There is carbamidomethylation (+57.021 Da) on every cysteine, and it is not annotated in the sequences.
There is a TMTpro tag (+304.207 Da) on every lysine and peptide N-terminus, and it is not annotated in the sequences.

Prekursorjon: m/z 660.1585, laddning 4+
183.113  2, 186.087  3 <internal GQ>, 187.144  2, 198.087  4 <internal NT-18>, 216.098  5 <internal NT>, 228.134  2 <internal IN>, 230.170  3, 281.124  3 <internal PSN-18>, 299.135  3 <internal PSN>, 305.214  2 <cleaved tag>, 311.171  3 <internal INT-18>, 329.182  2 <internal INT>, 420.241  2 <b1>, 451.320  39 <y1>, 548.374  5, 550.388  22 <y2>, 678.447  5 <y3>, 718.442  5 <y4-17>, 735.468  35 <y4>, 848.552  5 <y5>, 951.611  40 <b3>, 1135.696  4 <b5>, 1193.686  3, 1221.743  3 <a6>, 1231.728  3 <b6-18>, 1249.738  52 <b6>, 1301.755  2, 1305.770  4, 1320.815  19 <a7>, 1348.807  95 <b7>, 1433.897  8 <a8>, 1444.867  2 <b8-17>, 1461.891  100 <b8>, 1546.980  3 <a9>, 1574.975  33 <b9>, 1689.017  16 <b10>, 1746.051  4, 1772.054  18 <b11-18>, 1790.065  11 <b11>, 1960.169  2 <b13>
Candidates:
1. DVKPSNVLINTLGQVK [0.99]
Formula: C100[13C]21H208N24[15N]6O33 | Theoretical neutral mass: 2636.6047 Da | Mass error: +0.1 ppm | Share of listed intensity explained: 96% | Bond coverage: 13 of 15 | Protein's organism: Rattus norvegicus

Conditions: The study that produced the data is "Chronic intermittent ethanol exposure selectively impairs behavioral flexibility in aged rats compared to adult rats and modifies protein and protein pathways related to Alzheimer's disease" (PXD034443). The sample comes from Rattus norvegicus. Sample details: material: hippocampus; time: young adult (8 weeks old at start); tmt mix: ethanol gavage and water gavage rats; fraction: 18. Proteins were digested with trypsin. Spectra from Q Exactive HF.